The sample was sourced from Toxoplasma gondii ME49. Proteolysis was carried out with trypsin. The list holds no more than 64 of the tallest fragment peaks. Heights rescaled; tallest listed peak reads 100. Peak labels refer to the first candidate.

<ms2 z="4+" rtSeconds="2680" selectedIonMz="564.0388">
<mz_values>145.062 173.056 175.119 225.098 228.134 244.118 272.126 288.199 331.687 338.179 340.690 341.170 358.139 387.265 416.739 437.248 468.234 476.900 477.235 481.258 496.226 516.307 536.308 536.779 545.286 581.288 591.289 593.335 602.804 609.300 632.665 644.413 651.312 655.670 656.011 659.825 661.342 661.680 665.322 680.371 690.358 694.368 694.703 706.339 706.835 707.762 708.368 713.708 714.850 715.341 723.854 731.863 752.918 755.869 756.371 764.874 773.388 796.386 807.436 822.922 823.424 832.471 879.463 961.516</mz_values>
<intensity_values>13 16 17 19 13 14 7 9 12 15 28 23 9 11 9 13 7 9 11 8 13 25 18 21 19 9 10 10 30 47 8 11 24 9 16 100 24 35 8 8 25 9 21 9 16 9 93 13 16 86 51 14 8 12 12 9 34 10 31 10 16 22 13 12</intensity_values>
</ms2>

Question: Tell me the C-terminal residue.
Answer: Arginine, i.e. R.

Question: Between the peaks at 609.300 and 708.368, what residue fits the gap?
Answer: Subtraction gives 99.068, which matches the residue mass of valine (V) (99.068).

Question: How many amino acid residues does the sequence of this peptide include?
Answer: It has 20 residues.

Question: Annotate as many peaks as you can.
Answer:
145.062: a2
173.056: b2
175.119: y1
225.098: internal SH
228.134: internal VQ
272.126: b3
288.199: y2
338.179: internal SHL
416.739: y7^2
437.248: internal VSHL
481.258: y8^2
536.779: y9-NH3^2
545.286: y9^2
591.289: b6-H2O
602.804: y10^2
609.300: b6
644.413: y5
651.312: y11-NH3^2
659.825: y11^2
661.342: y17^3
661.680: y17^3 isotope
680.371: a7
690.358: b7-H2O
694.368: y18^3
694.703: y18^3 isotope
708.368: b7
714.850: y12-H2O^2
715.341: y12-NH3^2
723.854: y12^2
764.874: y13-NH3^2
773.388: y13^2
807.436: b8
822.922: y14^2
823.424: y14^2 isotope
832.471: y7
879.463: y15^2
961.516: y8

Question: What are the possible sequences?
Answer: N[+0.9840]GVSHLVVQNDQEGMKEVLR
How sure: 98%

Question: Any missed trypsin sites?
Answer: 1; cleavage was missed after K16.

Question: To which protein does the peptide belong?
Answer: Acetyl-CoA carboxylase ACC1 (ACC1, S8FE00), residues 2172 to 2191.

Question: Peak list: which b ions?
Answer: b2, b3, b6, b7 and b8.